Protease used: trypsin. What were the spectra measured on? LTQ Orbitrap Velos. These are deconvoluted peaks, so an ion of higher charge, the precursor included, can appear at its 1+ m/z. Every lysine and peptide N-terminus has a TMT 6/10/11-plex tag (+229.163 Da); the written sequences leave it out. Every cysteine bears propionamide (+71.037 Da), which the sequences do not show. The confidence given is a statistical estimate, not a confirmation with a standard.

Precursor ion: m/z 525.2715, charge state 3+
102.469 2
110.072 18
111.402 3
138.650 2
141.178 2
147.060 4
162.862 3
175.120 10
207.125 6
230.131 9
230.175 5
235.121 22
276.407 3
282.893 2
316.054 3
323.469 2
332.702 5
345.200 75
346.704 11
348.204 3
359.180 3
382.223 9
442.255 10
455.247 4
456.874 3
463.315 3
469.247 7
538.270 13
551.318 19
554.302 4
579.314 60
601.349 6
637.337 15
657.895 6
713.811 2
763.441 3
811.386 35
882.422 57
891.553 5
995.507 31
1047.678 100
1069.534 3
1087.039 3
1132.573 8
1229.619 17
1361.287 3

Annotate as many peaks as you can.
175.120  y1 +R
538.270  y4 +AYE
637.337  y5 +V
811.386  y6 +C
882.422  y7 +A
995.507  y8 +L
1132.573  y9 +H
1229.619  y10 +P
345.200  b1 +D
442.255  b2 +P
579.314  b3 +H
346.704  b4 2+ +L
763.441  b5 +A
382.223  b5 2+
469.247  b6 2+ +C
554.302  b8 2+ +VA
551.318  a3
207.125  int PH-CO
235.121  int PH
348.204  int PHL
359.180  int LAC
110.072  imm H
230.175  tag ion

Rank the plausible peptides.
* DPHLACVAYER	99%